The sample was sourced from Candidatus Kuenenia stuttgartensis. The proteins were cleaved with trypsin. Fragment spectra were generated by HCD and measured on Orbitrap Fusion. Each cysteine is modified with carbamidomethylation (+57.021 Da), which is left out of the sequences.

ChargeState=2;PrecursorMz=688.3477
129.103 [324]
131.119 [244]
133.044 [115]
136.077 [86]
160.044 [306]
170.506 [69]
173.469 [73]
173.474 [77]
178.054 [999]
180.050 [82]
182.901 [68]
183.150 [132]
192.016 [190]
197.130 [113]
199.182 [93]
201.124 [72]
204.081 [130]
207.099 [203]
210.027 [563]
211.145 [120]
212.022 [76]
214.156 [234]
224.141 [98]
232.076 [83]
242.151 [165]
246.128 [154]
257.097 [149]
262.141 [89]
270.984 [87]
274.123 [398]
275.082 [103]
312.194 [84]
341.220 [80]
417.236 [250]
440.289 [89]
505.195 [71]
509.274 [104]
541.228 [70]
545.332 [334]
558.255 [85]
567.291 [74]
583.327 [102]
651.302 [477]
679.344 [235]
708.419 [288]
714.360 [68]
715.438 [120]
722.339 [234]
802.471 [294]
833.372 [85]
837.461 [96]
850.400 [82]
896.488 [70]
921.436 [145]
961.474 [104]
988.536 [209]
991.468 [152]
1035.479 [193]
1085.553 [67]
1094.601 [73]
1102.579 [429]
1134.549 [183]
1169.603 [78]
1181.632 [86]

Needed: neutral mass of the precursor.
It comes to 1374.681 Da, via (m/z − 1.00728) × 2.

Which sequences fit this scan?
* QLVNAQAPYEDK, very high

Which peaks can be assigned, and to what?
| m/z | ion |
|---|---|
| 651.302 | y5 |
| 129.103 | y1-H2O |
| 679.344 | precursor-H2O(2+) |
| 214.156 | a2 |
| 722.339 | y6 |
| 1035.479 | y9 |
| 1134.549 | y10 |
| 242.151 | b2 |
| 921.436 | y8 |
| 509.274 | b5-NH3 |
| 224.141 | b2-H2O |
| 262.141 | y2 |
| 136.077 | imm(Y) |
| 833.372 | y7-NH3 |
| 850.400 | y7 |
| 341.220 | b3 |
| 505.195 | internal PYED |

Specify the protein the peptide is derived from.
Uncharacterized protein (KSMBR1_3162, A0A2C9CIB4, Kuenenia stuttgartiensis), residues 125 to 136 (other genes whose proteins hold it: 1).

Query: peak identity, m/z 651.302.
The signal at m/z 651.302 is annotated y5: the last 5 residues (PYEDK), charge 1+.